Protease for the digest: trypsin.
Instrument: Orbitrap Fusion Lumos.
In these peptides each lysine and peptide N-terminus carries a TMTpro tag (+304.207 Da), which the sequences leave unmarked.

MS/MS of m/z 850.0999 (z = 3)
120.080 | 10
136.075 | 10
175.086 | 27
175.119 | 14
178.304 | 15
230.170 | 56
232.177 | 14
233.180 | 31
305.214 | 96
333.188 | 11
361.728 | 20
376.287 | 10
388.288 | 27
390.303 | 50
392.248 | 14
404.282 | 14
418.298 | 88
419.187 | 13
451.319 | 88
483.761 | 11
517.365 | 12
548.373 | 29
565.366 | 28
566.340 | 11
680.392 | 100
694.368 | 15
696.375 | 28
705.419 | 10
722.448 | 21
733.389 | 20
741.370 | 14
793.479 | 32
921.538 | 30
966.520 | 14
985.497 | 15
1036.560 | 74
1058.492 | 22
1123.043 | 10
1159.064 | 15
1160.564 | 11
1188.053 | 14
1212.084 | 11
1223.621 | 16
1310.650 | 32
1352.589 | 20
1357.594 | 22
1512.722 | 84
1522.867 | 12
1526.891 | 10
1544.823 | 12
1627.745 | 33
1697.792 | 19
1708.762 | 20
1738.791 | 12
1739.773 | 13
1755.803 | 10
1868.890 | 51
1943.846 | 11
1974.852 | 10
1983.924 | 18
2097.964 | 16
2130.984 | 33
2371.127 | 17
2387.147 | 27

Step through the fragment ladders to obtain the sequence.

Taking the precursor at m/z 850.0999 with its charge of 3+, we get a neutral mass of 2547.278 Da.

y fragments, read from the C-terminus, starting with one water and one proton (19.018):
y1 451.319: +432.301 = K(+304.21)
y2 566.340: +115.021 = D
y3 722.448: +156.108 = R
y5 966.520: +244.072 = tentatively D + E, or M(+15.99) + P, order unknown
y7 1223.621: +257.101 = tentatively A + W, or E + Q, order unknown
y8 1310.650: +87.029 = S
y 1512.722: +202.072 = tentatively A + M, or C + V, or D + S, order unknown
y 1627.745: +115.023 = D
y 1755.803: +128.058 = Q
y 1868.890: +113.087 = L/I
y 1983.924: +115.034 = D
y 2130.984: +147.060 = F
Beyond the last y ion, up to the whole peptide (MH+): 417.30 = L/I with the terminal +304.21

b-ion ladder, read starting at the N-terminus, from a single proton (1.007):
b1 418.298: +417.291 = L/I with the terminal +304.21
b2 565.366: +147.068 = F
b3 680.392: +115.026 = D
b4 793.479: +113.087 = L/I
b5 921.538: +128.059 = Q
b6 1036.560: +115.022 = D
b 1697.792: +661.232 = an unresolved gap
b 2097.964: +400.172 = an unresolved gap
Spacing between the final b ion and MH+ minus water: 432.31 = K(+304.21)

Between the cleavages of b 1697.792 and y 966.520, by the precursor mass: 115.02 = D
Between the cleavages of b 1697.792 and y 722.448, by the precursor mass: 129.05 = E

Reading, N- to C-terminus: LFDLQD<gap 202.072>S<gap 257.101>DERDK (unresolved stretches are given as masses). L stands for leucine or isoleucine, which have the same mass.

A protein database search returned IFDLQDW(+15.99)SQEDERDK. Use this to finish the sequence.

W(+15.99) weighs 202.074, for the gap of 202.072.
QE weighs 257.101, for the gap of 257.101.
Whole peptide: calculated 2547.274 Da, measured 2547.278.

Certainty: 90%
Fragment annotation: 120.080 F immonium, 305.214 tag ion, 361.728 y3^2, 390.303 a1, 418.298 b1, 451.319 y1, 483.761 y5^2, 565.366 b2, 566.340 y2, 680.392 b3, 705.419 y3-NH3, 722.448 y3, 793.479 b4, 921.538 b5, 966.520 y5, 1036.560 b6, 1223.621 y7, 1310.650 y8, 1512.722 y9, 1627.745 y10, 1697.792 b11, 1738.791 y11-NH3, 1755.803 y11, 1868.890 y12, 1983.924 y13, 2097.964 b14, 2130.984 y14